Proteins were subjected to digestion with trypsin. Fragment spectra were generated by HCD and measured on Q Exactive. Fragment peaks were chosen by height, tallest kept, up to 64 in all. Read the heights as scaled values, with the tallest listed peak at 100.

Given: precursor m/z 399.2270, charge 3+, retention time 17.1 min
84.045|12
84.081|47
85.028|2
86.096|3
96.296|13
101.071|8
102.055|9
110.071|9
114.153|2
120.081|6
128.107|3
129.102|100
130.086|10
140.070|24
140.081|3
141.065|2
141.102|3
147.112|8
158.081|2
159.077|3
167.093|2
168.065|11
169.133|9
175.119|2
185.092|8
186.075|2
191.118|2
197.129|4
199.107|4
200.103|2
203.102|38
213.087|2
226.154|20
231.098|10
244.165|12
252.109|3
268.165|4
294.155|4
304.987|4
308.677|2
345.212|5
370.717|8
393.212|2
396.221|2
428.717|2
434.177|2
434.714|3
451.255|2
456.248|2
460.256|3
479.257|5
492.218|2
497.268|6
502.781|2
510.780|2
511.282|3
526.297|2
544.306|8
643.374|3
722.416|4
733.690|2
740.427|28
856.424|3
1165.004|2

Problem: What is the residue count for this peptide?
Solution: It has 11 residues.

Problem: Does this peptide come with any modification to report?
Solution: Negative.

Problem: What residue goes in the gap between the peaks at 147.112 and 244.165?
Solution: The separation is 97.053, consistent with proline (P) at residue mass 97.053.

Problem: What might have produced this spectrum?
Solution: TEPKPVAQTPK (99%)

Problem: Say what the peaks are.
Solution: imm(E-H2O) = 84.05, imm(K-NH3) = 84.08, imm(Q) = 101.07, imm(E) = 102.06, y1-H2O = 129.10, y1-NH3 = 130.09, y1 = 147.11, a2 = 203.10, b2-H2O = 213.09, y2-H2O = 226.15, b2 = 231.10, y2 = 244.17, PVA internal = 268.17, y3 = 345.21, y7 2+ = 370.72, PVAQ internal = 396.22, b4 = 456.25, PVAQT internal = 497.27, y5-H2O = 526.30, y5 = 544.31, y6 = 643.37, y7-H2O = 722.42, y7 = 740.43

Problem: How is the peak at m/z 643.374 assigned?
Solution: It is y6 at m/z 643.374: the last 6 residues (VAQTPK), charge 1+.

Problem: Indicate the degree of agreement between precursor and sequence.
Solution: The calculated m/z is 399.2276, so the error is -1.4 ppm.

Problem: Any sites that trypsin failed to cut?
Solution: No site was missed.

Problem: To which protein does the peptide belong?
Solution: Cell division protein DamX (damX, Q8X826), residues 274 to 284.